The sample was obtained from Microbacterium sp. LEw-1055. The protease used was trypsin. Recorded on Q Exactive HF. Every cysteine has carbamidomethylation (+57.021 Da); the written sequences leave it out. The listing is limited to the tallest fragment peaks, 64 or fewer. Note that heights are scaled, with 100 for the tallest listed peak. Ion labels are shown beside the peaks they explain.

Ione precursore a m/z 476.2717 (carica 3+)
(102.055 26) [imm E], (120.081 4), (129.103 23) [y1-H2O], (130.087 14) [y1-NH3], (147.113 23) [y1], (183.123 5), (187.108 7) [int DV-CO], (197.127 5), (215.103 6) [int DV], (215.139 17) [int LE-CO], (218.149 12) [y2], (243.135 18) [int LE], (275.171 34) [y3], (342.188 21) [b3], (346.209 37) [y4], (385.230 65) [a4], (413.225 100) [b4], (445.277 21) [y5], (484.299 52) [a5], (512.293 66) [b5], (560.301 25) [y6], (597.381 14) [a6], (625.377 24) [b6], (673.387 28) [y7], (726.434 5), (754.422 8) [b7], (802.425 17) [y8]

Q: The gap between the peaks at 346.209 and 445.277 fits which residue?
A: The interval measures 99.068 and matches valine (V), residue mass 99.068.

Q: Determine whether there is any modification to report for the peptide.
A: The answer is no.

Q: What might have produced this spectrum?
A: RANAVLELDVAGAK
Confidence: 0.99